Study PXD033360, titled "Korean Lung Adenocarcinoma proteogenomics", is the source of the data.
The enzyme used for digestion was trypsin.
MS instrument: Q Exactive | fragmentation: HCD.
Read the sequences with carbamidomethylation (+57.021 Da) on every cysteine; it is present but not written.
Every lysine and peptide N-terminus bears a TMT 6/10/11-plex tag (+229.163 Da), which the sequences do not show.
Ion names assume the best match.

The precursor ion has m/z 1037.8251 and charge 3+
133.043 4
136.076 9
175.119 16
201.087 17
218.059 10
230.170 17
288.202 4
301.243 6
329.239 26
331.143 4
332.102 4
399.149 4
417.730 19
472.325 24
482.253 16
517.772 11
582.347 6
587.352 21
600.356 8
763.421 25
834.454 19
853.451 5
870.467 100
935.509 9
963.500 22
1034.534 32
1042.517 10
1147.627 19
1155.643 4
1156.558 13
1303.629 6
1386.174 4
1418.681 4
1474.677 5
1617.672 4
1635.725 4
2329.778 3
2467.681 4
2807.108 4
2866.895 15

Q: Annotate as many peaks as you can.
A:
| m/z | ion |
|---|---|
| 133.043 | immonium C(cam) |
| 136.076 | immonium Y |
| 175.119 | y1+ |
| 201.087 | int(AE) |
| 218.059 | int(CG) |
| 230.170 | tag ion |
| 288.202 | y2+ |
| 301.243 | a1+ |
| 329.239 | b1+ |
| 331.143 | int(LCG) |
| 332.102 | int(CGN) |
| 399.149 | int(DPAD) |
| 472.325 | y4+ |
| 582.347 | b4-H2O+ |
| 587.352 | y5+ |
| 600.356 | b4+ |
| 763.421 | b5+ |
| 834.454 | b6+ |
| 870.467 | y8+ |
| 935.509 | a7+ |
| 963.500 | b7+ |
| 1034.534 | b8+ |
| 1042.517 | y10+ |
| 1147.627 | b9+ |
| 1156.558 | y11+ |
| 1303.629 | y12+ |

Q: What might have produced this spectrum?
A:
1. VPSSYAEALCGLCGNFNGDPADDLALR: 99%

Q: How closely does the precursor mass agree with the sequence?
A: By calculation the m/z is 1037.8286, which means an error of -3.4 ppm.